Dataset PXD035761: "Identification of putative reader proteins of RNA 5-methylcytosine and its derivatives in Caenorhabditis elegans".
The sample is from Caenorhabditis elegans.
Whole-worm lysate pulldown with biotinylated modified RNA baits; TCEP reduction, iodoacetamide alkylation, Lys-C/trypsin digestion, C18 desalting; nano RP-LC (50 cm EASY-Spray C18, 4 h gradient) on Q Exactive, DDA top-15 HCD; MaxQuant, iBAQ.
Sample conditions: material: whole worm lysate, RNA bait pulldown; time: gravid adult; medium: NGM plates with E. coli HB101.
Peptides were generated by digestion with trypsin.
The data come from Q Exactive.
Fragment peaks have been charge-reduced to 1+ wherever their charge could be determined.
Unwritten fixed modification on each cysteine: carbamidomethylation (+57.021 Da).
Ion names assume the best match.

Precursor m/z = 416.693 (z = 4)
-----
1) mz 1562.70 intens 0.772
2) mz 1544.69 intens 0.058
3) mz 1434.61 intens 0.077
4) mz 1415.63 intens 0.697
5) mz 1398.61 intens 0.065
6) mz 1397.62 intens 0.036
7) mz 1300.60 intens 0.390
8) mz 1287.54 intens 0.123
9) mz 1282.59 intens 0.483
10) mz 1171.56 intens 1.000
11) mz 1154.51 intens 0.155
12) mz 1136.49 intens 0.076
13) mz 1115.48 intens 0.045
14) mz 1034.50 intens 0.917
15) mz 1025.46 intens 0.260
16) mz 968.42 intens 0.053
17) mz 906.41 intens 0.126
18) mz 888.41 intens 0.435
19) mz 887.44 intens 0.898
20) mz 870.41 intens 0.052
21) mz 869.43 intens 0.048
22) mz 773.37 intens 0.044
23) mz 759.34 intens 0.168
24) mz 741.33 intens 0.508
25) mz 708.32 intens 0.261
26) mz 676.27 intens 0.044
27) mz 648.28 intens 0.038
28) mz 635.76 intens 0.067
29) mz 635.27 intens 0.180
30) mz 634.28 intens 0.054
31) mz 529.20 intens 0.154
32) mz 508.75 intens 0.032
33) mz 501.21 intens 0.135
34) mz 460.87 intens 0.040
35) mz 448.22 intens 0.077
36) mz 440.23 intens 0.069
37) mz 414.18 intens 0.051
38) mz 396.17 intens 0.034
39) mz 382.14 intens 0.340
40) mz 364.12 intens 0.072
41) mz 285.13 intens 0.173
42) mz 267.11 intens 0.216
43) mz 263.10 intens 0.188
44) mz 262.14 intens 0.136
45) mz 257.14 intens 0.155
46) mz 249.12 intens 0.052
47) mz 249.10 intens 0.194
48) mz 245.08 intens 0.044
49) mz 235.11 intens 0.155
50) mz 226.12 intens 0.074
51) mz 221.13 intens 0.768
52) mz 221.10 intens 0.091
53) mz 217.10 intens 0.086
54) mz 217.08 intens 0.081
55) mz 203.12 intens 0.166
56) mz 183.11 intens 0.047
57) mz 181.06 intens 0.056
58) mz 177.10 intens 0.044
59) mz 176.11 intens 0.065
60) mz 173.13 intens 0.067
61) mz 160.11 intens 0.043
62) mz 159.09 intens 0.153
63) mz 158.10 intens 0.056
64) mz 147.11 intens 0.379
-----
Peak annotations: y1 +K (147.11) | y2 +D (262.14) | y3 +W (448.22) | y5 +GE (634.28) | y7 +PR (887.44) | y8 +F (1034.50) | y9 +H (1171.56) | y10 +E (1300.60) | y11 +D (1415.63) | y11(2+) (708.32) | y12 +F (1562.70) | b2 +TF (249.12) | y7-H2O (869.43) | y7-NH3 (870.41) | y8-H2O(2+) (508.75) | y10-H2O (1282.59) | y11-H2O (1397.62) | y11-NH3 (1398.61) | y12-H2O (1544.69) | a2 (221.13) | internal FD-CO (235.11) | internal DE (245.08) | internal EH-H2O (249.10) | internal HF-CO (257.14) | internal FD (263.10) | internal EH (267.11) | internal HF (285.13) | internal DEH (382.14) | internal EHF-H2O (396.17) | internal EHF (414.18) | internal PRGE (440.23) | internal FDEH (529.20) | internal PRGEWD (741.33) | imm. W (159.09)
Call: TFDEHFPRGEWDK [high, 99%]
Modified residues: none
Chemical formula: C76H102N20O23
Calculated monoisotopic mass: 1662.7427 Da
Intensity explained: 76%
Protein: Serine/threonine-protein phosphatase Pgam5, mitochondrial (pgam-5, Q09422)
Order not shown by the fragments: P7-R8, G9-E10